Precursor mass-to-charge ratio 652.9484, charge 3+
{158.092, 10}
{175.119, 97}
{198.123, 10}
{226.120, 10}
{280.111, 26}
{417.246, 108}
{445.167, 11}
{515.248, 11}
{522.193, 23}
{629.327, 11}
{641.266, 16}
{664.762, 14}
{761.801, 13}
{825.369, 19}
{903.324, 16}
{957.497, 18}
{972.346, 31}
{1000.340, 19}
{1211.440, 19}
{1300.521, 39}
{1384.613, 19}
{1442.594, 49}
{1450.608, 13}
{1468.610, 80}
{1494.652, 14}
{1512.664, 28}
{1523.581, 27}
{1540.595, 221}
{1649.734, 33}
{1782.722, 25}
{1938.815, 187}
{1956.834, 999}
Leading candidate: none found
Neutral mass: 1955.823 Da

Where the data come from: Source species: Verticillium dahliae JR2. Experimental condition: strain: JR2; material: mycelium; medium: simulated xylem medium; time: 2 days; extract: GFP pull-down eluate. Proteins were digested with trypsin. Which instrument? Q Exactive HF. Processing: isotope clusters collapsed and converted to charge 1; other peaks left as measured.